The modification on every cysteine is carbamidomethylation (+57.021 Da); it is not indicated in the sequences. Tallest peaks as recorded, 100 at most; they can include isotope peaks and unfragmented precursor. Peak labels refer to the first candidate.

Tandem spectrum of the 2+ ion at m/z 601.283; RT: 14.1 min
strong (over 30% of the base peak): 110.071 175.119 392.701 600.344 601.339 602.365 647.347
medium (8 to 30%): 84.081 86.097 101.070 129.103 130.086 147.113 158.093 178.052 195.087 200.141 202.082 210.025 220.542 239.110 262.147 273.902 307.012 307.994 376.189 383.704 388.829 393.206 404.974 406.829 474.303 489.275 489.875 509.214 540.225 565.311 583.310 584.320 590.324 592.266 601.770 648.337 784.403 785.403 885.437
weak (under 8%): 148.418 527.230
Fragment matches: 86.097 is imm. L/I, 110.071 is imm. H, 158.093 is y1-NH3, 175.119 is y1, 195.087 is HG internal, 202.082 is b2, 376.189 is y4, 383.704 is y8-H2O++, 392.701 is y8++, 393.206 is y8++ M+1, 489.275 is y5, 590.324 is y6, 592.266 is precursor-H2O++, 647.347 is y7, 784.403 is y8, 785.403 is y8 M+1
Putative peptide: NSDTHGTLGSGR (very strong, 99%)
Calculated mass: 1200.5483 Da
Explained intensity: 41%
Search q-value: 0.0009
Protein: MAP/microtubule affinity-regulating kinase 4 (Mark4, Q8CIP4)
Protein's organism: Mus musculus
Neutral mass: 1200.551 Da
Order not shown by the fragments: N1-S2, D3-T4, G9-G11

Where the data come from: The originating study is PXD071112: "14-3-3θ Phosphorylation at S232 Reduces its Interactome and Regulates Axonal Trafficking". Taxonomy: Mus musculus. Sample details: material: cerebral cortex; genotype: 14-3-3θ S232D knock-in; sex: male; time: 3 months of age; extract: anti-14-3-3θ immunoprecipitation. Peptides were generated by digestion with trypsin. For these measurements the instrument was LTQ Orbitrap Velos and fragmentation was done by HCD.